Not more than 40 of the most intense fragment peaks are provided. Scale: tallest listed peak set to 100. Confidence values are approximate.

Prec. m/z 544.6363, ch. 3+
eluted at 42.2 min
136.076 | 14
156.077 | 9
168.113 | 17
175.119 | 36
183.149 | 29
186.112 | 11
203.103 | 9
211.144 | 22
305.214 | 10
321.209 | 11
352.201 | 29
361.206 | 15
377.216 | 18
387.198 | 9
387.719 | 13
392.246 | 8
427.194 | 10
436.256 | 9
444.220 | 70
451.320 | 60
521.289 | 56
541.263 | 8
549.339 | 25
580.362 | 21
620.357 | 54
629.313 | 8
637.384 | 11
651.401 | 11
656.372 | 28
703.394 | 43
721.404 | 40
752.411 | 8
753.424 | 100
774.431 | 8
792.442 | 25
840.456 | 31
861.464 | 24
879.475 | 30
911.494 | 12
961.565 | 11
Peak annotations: [(175.12, "y1"), (387.20, "y3"), (444.22, "y4"), (656.37, "y6"), (753.42, "y7"), (377.22, "y7^2"), (840.46, "y8"), (911.49, "y9"), (392.25, "b1"), (521.29, "b2"), (620.36, "b3"), (721.40, "b4"), (792.44, "b5"), (879.48, "b6"), (427.19, "y4-NH3"), (703.39, "b4-H2O"), (774.43, "b5-H2O"), (861.46, "b6-H2O"), (183.15, "internal PL-CO"), (211.14, "internal PL"), (305.21, "cleaved tag")]
Proposed peptide: (+304.21)-SEVTASPLVGPDR
Est. probability: 99%
Mods: a TMTpro tag on the N-terminus | Taxon: Mus musculus | Neutral mass: 1630.887 Da

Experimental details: The sample was taken from Mus musculus. Protein cleavage by trypsin. Fragmentation type: HCD.